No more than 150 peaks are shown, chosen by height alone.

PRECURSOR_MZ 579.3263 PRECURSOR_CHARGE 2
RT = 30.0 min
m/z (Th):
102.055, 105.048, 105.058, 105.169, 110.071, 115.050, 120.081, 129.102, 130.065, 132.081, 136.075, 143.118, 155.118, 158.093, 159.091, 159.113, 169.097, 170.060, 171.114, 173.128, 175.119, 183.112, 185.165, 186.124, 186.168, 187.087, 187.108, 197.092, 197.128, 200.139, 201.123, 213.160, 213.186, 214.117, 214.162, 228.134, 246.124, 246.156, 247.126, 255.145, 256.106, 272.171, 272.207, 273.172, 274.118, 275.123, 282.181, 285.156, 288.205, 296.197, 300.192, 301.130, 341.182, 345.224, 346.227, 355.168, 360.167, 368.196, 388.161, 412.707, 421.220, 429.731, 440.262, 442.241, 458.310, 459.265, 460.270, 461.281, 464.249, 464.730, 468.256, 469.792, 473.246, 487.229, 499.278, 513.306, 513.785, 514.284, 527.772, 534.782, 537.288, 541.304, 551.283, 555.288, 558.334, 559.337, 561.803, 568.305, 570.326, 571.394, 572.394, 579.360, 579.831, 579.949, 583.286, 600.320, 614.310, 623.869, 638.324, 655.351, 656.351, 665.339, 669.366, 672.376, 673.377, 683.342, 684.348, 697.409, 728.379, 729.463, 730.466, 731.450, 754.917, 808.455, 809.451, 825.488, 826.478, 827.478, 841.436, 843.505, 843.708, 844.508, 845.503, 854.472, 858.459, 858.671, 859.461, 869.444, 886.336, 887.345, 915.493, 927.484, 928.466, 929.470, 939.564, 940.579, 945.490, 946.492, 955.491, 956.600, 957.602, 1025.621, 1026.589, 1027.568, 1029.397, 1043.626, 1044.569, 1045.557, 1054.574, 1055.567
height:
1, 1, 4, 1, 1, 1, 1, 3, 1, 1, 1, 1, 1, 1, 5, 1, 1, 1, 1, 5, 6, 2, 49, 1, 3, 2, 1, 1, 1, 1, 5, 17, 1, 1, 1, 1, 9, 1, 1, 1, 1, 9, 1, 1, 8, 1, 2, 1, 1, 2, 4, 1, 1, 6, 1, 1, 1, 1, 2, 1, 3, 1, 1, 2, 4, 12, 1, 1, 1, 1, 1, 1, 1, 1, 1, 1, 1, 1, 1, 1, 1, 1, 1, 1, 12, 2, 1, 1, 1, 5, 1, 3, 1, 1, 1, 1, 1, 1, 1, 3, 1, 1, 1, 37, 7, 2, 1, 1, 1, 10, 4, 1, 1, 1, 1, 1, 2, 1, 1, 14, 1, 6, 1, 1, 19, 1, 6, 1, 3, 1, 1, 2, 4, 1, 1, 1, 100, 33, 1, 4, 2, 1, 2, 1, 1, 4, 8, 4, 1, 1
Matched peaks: [(175.12, "y1+ +R"), (288.21, "y2+ +L"), (345.22, "y3+ +G"), (459.27, "y4+ +N"), (558.33, "y5+ +V"), (672.38, "y6+ +N"), (858.46, "y7+ +W"), (429.73, "y7++"), (945.49, "y8+ +S"), (473.25, "y8++"), (213.16, "b2+ +LV"), (300.19, "b3+ +S"), (600.32, "b5+ +WN"), (158.09, "y1-NH3+"), (442.24, "y4-NH3+"), (541.30, "y5-NH3+"), (655.35, "y6-NH3+"), (841.44, "y7-NH3+"), (421.22, "y7-NH3++"), (927.48, "y8-H2O+"), (928.47, "y8-NH3+"), (464.73, "y8-NH3++"), (282.18, "b3-H2O+"), (468.26, "b4-H2O+"), (583.29, "b5-NH3+"), (185.17, "a2+"), (143.12, "GL-CO internal"), (159.11, "VS-CO internal"), (169.10, "VS-H2O internal"), (171.11, "GL internal"), (186.12, "NV-CO internal"), (187.11, "VS internal"), (214.12, "NV internal"), (246.12, "SW-CO internal"), (256.11, "SW-H2O internal"), (274.12, "SW internal"), (285.16, "NGL internal"), (301.13, "WN internal"), (388.16, "SWN internal"), (487.23, "VSWN internal"), (159.09, "immonium W"), (186.17, "a2+ iso1"), (214.16, "b2+ iso1"), (247.13, "SW-CO internal iso1"), (275.12, "SW internal iso1"), (346.23, "y3+ iso1"), (460.27, "y4+ iso1"), (559.34, "y5+ iso1"), (656.35, "y6-NH3+ iso1"), (673.38, "y6+ iso1"), (859.46, "y7+ iso1"), (929.47, "y8-NH3+ iso1"), (946.49, "y8+ iso1")]
Proposed sequence: LVSWNVNGLR (99%)
Mods: none
Chemical formula: C52H84N16O14
Error: +2.4 ppm
Bonds covered: 8 of 9
Protein: Exodeoxyribonuclease III Xth (Amuc_0958, B2UQQ5)
Location: 3-12
Protein's organism: Akkermansia muciniphila
Measured neutral mass: 1156.638 Da
Order taken from the database: L1-V2
Another precursor seems to contribute: LSLNGTIIVAR [z=2] - b2+ 201.12, y2+ 246.16, y4+ 458.31, y5+ 571.39, y7+ 729.46, y8+ 843.51, y10+ 1043.63

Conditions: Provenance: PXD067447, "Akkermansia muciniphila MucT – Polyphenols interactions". The sample was obtained from Akkermansia muciniphila ATCC BAA-835. Protein cleavage by trypsin. Acquired on Orbitrap Exploris 480 with HCD.